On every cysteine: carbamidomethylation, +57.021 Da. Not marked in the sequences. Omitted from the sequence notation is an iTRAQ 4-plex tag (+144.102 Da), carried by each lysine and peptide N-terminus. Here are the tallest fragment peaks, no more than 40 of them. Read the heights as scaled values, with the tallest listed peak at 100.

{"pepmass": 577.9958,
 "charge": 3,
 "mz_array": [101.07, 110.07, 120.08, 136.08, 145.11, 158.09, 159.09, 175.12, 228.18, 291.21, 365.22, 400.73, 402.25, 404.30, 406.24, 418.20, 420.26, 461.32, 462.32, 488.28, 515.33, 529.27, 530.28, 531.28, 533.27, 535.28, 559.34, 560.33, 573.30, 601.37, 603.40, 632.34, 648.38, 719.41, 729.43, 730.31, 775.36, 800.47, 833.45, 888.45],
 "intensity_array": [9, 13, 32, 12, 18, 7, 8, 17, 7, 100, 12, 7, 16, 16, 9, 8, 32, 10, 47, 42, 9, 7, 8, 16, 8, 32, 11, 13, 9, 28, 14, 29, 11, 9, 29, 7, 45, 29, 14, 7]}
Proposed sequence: TIEIQAVNALDEK
P(correct): 99%
Other candidates: nothing close
Formula: C70[13C]6H130N18[15N]2O25 | Theoretical neutral mass: 1730.9658 Da | Mass error: -0.1 ppm | Share of listed intensity explained: 47% | Backbone bonds with an ion: 9 of 12 | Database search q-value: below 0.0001 | Residues the ladder does not order: T1-E3, A9-L10
Ion assignments: 291.21 y1, 488.28 b3, 535.28 y3, 420.26 y2, 729.43 b5, 800.47 b6, 601.37 b4, 145.11 whole tag, 402.25 y2-H2O, 833.45 y6, 719.41 y5, 101.07 Q immonium

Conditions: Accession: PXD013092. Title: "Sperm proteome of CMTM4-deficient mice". Taxonomy: Mus musculus. The sample: material: sperm; itraq mix: Cmtm4 knockout and wild type. The peptides result from digestion with trypsin. The instrument used was Q Exactive.